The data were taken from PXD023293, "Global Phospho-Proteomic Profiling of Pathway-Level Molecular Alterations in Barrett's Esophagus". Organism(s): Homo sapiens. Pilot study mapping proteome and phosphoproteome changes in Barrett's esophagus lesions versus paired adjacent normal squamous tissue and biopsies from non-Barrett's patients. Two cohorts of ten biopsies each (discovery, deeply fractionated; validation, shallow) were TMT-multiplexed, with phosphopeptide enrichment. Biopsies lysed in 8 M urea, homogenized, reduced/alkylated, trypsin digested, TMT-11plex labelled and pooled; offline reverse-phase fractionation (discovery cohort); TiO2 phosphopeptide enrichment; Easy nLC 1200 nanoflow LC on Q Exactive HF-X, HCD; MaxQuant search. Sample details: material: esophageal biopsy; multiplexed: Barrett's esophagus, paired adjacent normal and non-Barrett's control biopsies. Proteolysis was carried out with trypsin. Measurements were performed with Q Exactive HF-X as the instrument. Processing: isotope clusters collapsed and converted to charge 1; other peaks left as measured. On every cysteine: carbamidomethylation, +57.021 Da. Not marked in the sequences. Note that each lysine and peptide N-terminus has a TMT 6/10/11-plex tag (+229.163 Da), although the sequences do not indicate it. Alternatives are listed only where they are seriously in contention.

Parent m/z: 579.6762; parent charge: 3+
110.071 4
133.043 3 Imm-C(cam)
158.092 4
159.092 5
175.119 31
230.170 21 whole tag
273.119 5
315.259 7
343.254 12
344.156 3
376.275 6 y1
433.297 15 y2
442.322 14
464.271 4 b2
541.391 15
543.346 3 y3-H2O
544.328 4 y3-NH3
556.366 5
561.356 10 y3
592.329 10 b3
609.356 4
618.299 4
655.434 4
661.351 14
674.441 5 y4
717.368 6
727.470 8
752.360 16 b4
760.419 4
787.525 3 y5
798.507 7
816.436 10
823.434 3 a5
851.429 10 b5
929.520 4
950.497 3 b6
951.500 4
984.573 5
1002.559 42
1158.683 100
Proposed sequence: AYQCVVLLQGK (confidence 0.99)
Modifications: only the fixed ones; Calculated monoisotopic mass: 1736.0061 Da; Precursor error: +0.4 ppm; Share of listed intensity explained: 26%; Bonds covered: 9 of 10; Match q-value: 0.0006; Neutral mass: 1736.007 Da